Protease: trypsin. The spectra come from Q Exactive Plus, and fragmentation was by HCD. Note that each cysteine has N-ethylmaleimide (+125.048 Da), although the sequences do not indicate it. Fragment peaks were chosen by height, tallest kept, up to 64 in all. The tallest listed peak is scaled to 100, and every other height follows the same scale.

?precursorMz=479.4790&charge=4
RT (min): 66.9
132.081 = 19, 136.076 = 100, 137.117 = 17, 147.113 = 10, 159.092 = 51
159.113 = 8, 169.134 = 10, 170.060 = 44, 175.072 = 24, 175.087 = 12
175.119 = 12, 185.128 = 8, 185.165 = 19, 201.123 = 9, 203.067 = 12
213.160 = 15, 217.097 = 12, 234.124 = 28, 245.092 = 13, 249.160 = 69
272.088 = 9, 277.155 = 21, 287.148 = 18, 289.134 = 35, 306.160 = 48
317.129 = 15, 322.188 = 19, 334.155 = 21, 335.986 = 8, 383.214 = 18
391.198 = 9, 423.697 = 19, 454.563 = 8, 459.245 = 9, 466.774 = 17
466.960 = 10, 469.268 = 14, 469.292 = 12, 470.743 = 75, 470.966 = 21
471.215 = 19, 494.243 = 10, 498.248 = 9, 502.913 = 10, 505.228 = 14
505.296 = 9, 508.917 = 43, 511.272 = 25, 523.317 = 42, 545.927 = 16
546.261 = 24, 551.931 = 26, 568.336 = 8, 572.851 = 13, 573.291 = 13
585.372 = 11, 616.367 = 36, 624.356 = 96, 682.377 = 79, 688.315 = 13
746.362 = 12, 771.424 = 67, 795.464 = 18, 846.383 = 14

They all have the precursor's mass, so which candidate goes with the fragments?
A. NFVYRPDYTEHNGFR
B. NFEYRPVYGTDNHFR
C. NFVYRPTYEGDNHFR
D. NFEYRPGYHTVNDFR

B, peptide NFEYRPVYGTDNHFR.

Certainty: 99%
Annotation:
136.08: Y immonium
508.92: y12³⁺
234.12: a2
551.93: y13³⁺
423.70: y7²⁺
322.19: y2
287.15: y4²⁺
846.38: y7
505.23: y8²⁺
573.29: y4
245.09: b2-NH3
688.32: y5
175.12: y1
459.25: y3
454.56: y11³⁺